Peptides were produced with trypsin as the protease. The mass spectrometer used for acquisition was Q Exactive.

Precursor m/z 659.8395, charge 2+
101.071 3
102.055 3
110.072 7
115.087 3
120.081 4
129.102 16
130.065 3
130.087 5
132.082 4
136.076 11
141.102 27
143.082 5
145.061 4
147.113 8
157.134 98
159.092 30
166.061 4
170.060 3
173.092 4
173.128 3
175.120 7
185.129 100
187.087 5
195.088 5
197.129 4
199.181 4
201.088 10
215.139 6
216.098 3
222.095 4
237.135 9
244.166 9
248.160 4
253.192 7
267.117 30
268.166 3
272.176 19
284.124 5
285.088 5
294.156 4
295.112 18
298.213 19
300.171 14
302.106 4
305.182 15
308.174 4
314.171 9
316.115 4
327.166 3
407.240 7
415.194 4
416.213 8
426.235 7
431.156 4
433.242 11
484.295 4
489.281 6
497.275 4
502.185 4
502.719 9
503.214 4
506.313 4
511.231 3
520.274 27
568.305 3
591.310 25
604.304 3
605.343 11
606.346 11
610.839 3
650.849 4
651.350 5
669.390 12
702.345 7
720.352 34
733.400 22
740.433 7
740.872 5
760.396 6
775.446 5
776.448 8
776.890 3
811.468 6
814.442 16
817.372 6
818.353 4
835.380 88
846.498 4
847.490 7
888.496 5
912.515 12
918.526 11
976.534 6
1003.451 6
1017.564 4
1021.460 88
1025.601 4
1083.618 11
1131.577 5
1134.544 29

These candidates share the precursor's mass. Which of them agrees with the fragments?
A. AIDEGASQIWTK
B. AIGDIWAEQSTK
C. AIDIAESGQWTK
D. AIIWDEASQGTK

D, sequence AIIWDEASQGTK. Series b and y, matched ions: 4 for A, 4 for B, 5 for C and 14 for D.

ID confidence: 0.99
Assigned peaks: {"y1": 147.113, "y2": 248.160, "y3": 305.182, "y4": 433.242, "y5": 520.274, "y6": 591.310, "y7": 720.352, "y8": 835.380, "y9": 1021.460, "y9²⁺": 511.231, "y10": 1134.544, "b2": 185.129, "b3": 298.213, "b4": 484.295, "y1-H2O": 129.102, "y1-NH3": 130.087, "y4-NH3": 416.213, "y7-H2O": 702.345, "y8-H2O": 817.372, "y8-NH3": 818.353, "y9-H2O": 1003.451, "y9-NH3²⁺": 502.719, "a2": 157.134, "EA-CO internal": 173.092, "EA internal": 201.088, "SQ internal": 216.098, "IW-CO internal": 272.176, "IW internal": 300.171, "DEA internal": 316.115, "WDE internal": 431.156, "imm Q": 101.071, "imm E": 102.055, "imm W": 159.092}
Another precursor seems to contribute: MYITAAPTGAVPK, 2+, precursor 660.36. Ions: y2 244.166, b2 295.112, y7 669.390, y8 740.433, y9 811.468, y10 912.515, y11 1025.601